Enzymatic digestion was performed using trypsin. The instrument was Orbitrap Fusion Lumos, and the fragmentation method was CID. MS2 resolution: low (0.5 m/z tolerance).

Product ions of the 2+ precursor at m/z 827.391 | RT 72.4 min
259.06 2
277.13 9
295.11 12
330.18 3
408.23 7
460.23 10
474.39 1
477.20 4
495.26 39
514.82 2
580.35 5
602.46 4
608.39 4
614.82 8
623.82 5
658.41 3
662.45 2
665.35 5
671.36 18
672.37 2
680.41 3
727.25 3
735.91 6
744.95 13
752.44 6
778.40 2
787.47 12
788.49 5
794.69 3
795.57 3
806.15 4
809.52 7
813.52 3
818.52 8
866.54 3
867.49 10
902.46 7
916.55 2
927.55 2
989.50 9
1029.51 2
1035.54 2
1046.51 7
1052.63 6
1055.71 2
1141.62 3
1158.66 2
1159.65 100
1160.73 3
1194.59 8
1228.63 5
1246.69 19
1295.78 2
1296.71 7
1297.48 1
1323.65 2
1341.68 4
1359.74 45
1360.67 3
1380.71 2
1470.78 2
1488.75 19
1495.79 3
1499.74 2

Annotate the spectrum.
- 295.11: y_2 +EM[Oxidation]
- 408.23: y_3 +L
- 495.26: y_4 +S
- 608.39: y_5 +I
- 665.35: y_6 +G
- 752.44: y_7 +S
- 867.49: y_8 +D
- 1194.59: y_11 +PTE
- 460.23: b_2 +[TMT6plex]-TE
- 658.41: b_4 +PT
- 787.47: b_5 +E
- 902.46: b_6 +D
- 989.50: b_7 +S
- 1046.51: b_8 +G
- 1159.65: b_9 +I
- 1246.69: b_10 +S
- 1359.74: b_11 +L
- 1488.75: b_12 +E
- 277.13: y_2-H2O
- 477.20: y_4-H2O
- 1141.62: b_9-H2O
- 1228.63: b_10-H2O
- 1341.68: b_11-H2O
- 1470.78: b_12-H2O
- 818.52: p-H2O(2+)
- 788.49: b_5 M+1
- 1160.73: b_9 M+1
- 1360.67: b_11 M+1

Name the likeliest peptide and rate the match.
#1 [TMT6plex]-TEPTEDSGISLEM[Oxidation]: 99%

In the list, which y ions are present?
y2, y3, y4, y5, y6, y7, y8 and y11.

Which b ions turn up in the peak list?
b2, b4, b5, b6, b7, b8, b9, b10, b11 and b12.

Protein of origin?
General transcription factor II-I (GTF2I, P78347), residues 222 to 234.